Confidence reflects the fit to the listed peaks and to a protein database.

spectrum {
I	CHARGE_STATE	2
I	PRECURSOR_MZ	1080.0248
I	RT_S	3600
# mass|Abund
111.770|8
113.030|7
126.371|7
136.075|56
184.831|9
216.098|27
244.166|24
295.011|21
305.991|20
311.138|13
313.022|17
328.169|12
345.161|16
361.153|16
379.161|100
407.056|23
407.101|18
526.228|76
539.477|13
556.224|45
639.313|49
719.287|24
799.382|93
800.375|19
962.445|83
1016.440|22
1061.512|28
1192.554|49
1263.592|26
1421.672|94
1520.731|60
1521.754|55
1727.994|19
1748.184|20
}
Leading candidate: NTYFIVGTAMVYPEEAEPK
Confidence in the match: 99%
Modified residues: none | Molecular formula: C99H147N21O31S | Error: +2.7 ppm | Cleavages seen: 11 of 18 | Protein: DNA damage-binding protein 1 (DDB1, Q16531) | Taxon: Homo sapiens | Precursor neutral mass: 2158.035 Da | Order not shown by the fragments: N1-T2, G7-T8, P13-E17, P18-K19
Peak identities: 379.161 [b3], 1421.672 [y13], 799.382 [y7], 962.445 [y8], 526.228 [b4], 1520.731 [y14], 136.075 [immonium Y], 639.313 [b5], 1192.554 [y10], 556.224 [int. PEEAE], 1061.512 [y9], 216.098 [b2], 1263.592 [y11], 244.166 [y2], 361.153 [b3-H2O], 311.138 [int. YF]

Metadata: In terms of species, the sample is from Homo sapiens. The spectra were recorded with HCD fragmentation.